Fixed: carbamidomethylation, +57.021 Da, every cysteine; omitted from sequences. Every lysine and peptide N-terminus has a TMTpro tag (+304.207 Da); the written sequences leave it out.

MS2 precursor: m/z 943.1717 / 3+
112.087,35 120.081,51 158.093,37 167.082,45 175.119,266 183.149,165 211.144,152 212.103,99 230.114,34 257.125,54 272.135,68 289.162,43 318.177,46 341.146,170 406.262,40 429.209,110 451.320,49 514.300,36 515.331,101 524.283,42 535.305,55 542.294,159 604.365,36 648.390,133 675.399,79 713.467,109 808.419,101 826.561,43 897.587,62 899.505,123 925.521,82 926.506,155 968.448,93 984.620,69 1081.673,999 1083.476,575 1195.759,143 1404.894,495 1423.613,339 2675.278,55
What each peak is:
1081.67,y(10)
1083.48,b(6)
1404.89,y(13)
1423.61,b(9)
175.12,y(1)
341.15,int(PNE)
183.15,int(PI-28)
211.14,int(PI)
648.39,b(3)
713.47,y(6)
808.42,b(4)
515.33,y(4)
212.10,int(PN)
968.45,b(5)
984.62,y(9)
897.59,y(8)
535.31,b(2)
406.26,b(1)
158.09,y(1)-17
112.09,immonium R-17
Sequence: TELCCDPNEPILPSAIVVNLLR
Certainty: 99%
Chemical formula: C117[13C]7H208N30[15N]2O38S2
Monoisotopic mass: 2826.4944 Da
Mass error: -0.4 ppm
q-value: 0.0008
Organism: Python bivittatus
Neutral mass: 2826.493 Da
Stretches of unproven order: P7-E9, P10-L12, A15-I16, N19-L21

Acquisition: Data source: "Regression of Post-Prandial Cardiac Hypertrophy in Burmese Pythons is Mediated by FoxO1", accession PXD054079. Origin (species): Python bivittatus. Recorded for this sample: material: heart ventricle tissue; mixed: pooled feeding timepoints (TMT multiplex). Digest: trypsin. For these measurements the instrument was Q Exactive HF-X. Multiply charged fragments may be listed at their singly charged m/z, since the data were charge-deconvoluted.